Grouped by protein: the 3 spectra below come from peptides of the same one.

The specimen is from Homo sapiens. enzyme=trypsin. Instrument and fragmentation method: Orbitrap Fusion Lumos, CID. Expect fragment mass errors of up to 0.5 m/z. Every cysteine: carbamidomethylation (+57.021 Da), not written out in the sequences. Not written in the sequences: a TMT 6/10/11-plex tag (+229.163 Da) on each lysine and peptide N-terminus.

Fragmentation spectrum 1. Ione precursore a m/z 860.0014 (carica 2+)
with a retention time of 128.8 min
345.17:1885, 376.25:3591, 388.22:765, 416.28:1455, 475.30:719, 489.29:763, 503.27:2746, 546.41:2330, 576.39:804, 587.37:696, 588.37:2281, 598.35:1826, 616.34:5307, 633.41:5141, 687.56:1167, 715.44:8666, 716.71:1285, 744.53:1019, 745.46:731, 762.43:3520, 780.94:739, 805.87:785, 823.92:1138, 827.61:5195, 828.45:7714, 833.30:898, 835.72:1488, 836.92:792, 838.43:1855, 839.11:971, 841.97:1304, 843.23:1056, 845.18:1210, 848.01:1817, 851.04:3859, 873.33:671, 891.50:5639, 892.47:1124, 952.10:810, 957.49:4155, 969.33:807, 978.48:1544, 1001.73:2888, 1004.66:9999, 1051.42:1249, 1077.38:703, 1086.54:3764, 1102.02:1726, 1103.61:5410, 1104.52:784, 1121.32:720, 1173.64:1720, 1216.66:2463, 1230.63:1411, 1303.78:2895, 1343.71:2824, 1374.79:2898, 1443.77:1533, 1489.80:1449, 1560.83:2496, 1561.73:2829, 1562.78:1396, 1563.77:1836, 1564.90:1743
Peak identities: {"1004.66": "y7", "715.44": "b5", "828.45": "b6", "891.50": "y6", "1103.61": "y8", "616.34": "b4", "633.41": "y4", "957.49": "b7", "851.04": "parent-H2O 2+", "1086.54": "b8", "376.25": "y1", "762.43": "y5", "1374.79": "y11", "1303.78": "y10", "1343.71": "b11", "503.27": "b3", "1216.66": "y9", "546.41": "y3", "588.37": "a4", "345.17": "b1", "598.35": "b4-H2O", "1173.64": "b9", "416.28": "b2", "1230.63": "b10", "892.47": "y6 isotope", "744.53": "y5-H2O", "1104.52": "y8 isotope", "388.22": "a2", "489.29": "y2", "475.30": "a3", "873.33": "y6-H2O"}
Putative peptide: DASLVLEESGLK
Reliability: 0.99

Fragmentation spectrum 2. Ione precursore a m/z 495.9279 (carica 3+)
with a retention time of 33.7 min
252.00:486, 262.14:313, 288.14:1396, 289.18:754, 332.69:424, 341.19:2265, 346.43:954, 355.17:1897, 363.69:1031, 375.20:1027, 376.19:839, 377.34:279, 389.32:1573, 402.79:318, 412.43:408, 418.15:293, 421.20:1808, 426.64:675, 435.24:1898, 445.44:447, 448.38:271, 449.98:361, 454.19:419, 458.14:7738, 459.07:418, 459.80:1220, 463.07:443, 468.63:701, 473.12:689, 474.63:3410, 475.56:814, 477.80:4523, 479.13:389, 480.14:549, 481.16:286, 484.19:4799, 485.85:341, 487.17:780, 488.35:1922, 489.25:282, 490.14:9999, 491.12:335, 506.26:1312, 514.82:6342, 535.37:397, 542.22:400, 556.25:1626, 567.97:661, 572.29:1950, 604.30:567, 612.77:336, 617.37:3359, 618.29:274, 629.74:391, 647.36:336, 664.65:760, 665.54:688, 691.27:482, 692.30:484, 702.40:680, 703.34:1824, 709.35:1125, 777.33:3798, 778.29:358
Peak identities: {"490.14": "parent-H2O 3+", "458.14": "y7 2+ or b2", "514.82": "y8 2+", "777.33": "y6", "617.37": "y5", "572.29": "b3 or y9 2+", "488.35": "y4", "435.24": "b5 2+", "355.17": "b4 2+", "556.25": "b7 2+", "389.32": "y6 2+", "709.35": "b4", "375.20": "y3", "692.30": "b4-NH3", "778.29": "y6 isotope", "612.77": "b8 2+", "262.14": "y2", "489.25": "y4 isotope", "618.29": "y5 isotope"}
Putative peptide: LDNHCELLSR
Reliability: 0.99

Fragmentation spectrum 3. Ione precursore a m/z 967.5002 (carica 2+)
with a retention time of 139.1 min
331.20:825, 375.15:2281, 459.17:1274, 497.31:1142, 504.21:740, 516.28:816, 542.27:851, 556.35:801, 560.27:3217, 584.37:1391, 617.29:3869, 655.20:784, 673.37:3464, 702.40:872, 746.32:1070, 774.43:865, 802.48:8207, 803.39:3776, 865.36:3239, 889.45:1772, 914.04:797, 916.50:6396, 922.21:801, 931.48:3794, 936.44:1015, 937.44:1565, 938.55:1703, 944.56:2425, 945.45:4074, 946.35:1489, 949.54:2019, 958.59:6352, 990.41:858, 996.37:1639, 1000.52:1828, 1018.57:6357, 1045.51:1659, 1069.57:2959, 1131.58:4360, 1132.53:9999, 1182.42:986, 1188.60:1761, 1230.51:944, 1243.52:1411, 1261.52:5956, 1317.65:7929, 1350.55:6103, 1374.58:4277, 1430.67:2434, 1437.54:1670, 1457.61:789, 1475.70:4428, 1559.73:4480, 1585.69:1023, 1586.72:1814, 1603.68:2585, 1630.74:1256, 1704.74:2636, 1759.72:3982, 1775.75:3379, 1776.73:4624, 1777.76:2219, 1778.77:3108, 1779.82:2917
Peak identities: {"1132.53": "y10", "802.48": "b5 or y14 2+", "1317.65": "b10", "916.50": "y8", "1018.57": "b7", "958.59": "parent-H2O 2+", "1261.52": "y11", "1559.73": "b12", "1475.70": "y13", "1131.58": "b8", "1374.58": "y12", "1759.72": "b14", "617.29": "y5", "803.39": "y7", "673.37": "b4", "560.27": "b3", "1603.68": "y14", "1430.67": "b11", "375.15": "y3", "1000.52": "b7-H2O", "1586.72": "y14-NH3", "889.45": "b6", "1188.60": "b9", "1045.51": "y9", "1243.52": "y11-H2O", "459.17": "b2", "1630.74": "b13", "746.32": "y6", "1585.69": "y14-H2O", "774.43": "a5", "542.27": "b3-H2O", "331.20": "b1", "1457.61": "y13-H2O", "655.20": "b4-H2O", "504.21": "y4"}
Putative peptide: TQTLESELGELEAER
Reliability: 0.99

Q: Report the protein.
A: Protein Daple (CCDC88C, Q9P219).